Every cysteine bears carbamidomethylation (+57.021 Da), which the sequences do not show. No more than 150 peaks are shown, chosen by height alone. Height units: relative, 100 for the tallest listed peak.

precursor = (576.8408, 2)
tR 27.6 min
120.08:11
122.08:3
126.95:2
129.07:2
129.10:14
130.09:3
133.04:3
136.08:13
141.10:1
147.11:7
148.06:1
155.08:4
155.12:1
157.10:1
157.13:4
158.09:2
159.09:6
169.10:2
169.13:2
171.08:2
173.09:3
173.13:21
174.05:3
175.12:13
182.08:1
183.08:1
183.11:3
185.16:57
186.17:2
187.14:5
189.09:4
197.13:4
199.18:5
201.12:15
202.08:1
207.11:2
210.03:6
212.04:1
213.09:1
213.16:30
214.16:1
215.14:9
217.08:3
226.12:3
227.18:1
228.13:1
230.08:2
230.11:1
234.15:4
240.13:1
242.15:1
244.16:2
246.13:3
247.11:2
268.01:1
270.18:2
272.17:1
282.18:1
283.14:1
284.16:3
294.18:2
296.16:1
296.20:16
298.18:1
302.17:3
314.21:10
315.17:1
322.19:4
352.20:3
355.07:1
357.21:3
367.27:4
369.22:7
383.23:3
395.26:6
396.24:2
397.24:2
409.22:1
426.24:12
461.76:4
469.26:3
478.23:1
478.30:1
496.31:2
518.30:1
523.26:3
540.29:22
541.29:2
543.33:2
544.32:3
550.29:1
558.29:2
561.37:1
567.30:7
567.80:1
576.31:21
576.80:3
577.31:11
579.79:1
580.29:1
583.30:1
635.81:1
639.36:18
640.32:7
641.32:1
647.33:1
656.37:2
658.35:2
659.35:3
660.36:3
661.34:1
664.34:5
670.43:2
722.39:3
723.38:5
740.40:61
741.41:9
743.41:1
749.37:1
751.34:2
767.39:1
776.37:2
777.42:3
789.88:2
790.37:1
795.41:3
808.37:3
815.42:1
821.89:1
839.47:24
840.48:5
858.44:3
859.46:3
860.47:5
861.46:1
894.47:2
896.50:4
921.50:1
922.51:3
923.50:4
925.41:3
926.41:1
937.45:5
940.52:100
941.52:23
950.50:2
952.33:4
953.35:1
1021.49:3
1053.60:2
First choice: VITVTVNGPPR - near certain
Mods: none
Formula: C51H89N15O15
Theoretical neutral mass: 1151.6663 Da
Share of listed intensity explained: 63%
Measured neutral mass: 1151.667 Da
Ions assigned: 155.08 -> internal GP; 158.09 -> y1-NH3; 173.13 -> internal TV-CO; 175.12 -> y1; 183.11 -> internal TV-H2O; 185.16 -> a2; 186.17 -> a2 iso1; 187.14 -> internal IT-CO; 197.13 -> internal IT-H2O; 201.12 -> internal TV; 213.16 -> b2; 214.16 -> b2 iso1; 215.14 -> internal IT; 272.17 -> y2; 284.16 -> internal TVT-H2O; 296.20 -> b3-H2O; 302.17 -> internal TVT; 314.21 -> b3; 315.17 -> internal TVN; 352.20 -> y3-NH3; 369.22 -> y3; 395.26 -> b4-H2O; 409.22 -> y4-NH3; 426.24 -> y4; 461.76 -> y9-H2O^2+; 496.31 -> b5-H2O; 518.30 -> y10-H2O^2+; 523.26 -> y5-NH3; 540.29 -> y5; 541.29 -> y5 iso1; 639.36 -> y6; 722.39 -> y7-H2O; 723.38 -> y7-NH3; 740.40 -> y7; 741.41 -> y7 iso1; 839.47 -> y8; 840.48 -> y8 iso1; 922.51 -> y9-H2O; 923.50 -> y9-NH3; 940.52 -> y9; 941.52 -> y9 iso1; 1053.60 -> y10

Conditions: Protease: trypsin. Spectra were acquired by HCD fragmentation.